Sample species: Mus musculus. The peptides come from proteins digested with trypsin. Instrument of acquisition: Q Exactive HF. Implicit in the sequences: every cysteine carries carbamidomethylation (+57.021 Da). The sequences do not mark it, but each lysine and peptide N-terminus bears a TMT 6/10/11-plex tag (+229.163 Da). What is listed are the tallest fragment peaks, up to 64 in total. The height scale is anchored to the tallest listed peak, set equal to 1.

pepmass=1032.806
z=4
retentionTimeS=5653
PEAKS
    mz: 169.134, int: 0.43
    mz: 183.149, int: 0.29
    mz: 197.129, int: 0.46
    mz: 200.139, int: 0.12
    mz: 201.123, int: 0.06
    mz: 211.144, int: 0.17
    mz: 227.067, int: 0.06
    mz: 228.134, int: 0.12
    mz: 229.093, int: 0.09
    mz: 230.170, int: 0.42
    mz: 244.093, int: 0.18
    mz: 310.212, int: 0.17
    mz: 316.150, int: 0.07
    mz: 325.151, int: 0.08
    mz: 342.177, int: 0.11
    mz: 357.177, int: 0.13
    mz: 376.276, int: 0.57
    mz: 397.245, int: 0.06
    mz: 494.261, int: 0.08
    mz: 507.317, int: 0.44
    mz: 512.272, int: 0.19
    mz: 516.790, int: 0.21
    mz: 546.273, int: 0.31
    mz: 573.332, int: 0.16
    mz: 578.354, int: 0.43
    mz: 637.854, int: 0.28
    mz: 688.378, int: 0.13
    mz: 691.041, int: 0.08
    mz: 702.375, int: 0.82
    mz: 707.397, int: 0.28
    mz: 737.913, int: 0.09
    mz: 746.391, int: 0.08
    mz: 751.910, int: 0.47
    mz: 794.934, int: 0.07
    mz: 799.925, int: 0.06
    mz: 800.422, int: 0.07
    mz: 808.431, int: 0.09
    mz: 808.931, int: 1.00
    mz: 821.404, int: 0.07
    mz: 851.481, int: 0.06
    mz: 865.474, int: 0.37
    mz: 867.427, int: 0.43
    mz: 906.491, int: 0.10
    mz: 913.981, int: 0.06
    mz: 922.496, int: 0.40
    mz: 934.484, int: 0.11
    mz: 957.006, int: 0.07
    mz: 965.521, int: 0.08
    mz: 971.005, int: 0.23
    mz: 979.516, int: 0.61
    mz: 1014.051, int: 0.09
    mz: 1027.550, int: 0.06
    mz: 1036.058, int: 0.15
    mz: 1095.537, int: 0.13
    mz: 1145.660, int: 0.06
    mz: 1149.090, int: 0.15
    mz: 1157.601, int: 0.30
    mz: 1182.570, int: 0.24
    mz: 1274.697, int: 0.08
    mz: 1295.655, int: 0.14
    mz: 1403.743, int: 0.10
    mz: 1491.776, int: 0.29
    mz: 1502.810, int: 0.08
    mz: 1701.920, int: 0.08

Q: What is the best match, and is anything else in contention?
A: SNDKELEEVNLNNIQDIPIPVLSDLCEAMK
Chance of being right: 0.99

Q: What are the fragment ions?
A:
| m/z | ion |
|---|---|
| 808.931 | b10^2 |
| 702.375 | b8^2 |
| 979.516 | b13^2 |
| 376.276 | y1 |
| 751.910 | b9^2 |
| 197.129 | internal-PV |
| 507.317 | y2 |
| 867.427 | y5 |
| 578.354 | y3 |
| 169.134 | internal-PV-28 |
| 230.170 | tag ion |
| 922.496 | b12^2 |
| 865.474 | b11^2 |
| 546.273 | b3 |
| 1157.601 | b16^2 |
| 183.149 | internal-IP-28 |
| 1491.776 | y11 |
| 637.854 | b7^2 |
| 707.397 | y4 |
| 1182.570 | y8 |
| 971.005 | b13-17^2 |
| 516.790 | b5^2 |
| 512.272 | internal-PVLSD |
| 244.093 | internal-QD |
| 310.212 | internal-IPV |
| 211.144 | internal-IP |
| 573.332 | b6^2 |
| 1149.090 | b16-17^2 |
| 1036.058 | b14^2 |
| 1295.655 | y9 |
| 1095.537 | y7 |
| 357.177 | internal-IQD |
| 228.134 | internal-NL |
| 200.139 | internal-NL-28 |
| 342.177 | internal-NLN |
| 1403.743 | b8 |
| 229.093 | internal-NN |
| 1502.810 | b9 |
| 965.521 | y15^2 |
| 1701.920 | y13 |
| 1274.697 | b7 |
| 746.391 | y11^2 |
| 316.150 | internal-LSD |
| 957.006 | y15-17^2 |
| 800.422 | b10-17^2 |
| 913.981 | b12-17^2 |
| 1145.660 | b6 |
| 1027.550 | b14-17^2 |
| 397.245 | internal-PVLS |
| 201.123 | internal-LS |
| 799.925 | b10-18^2 |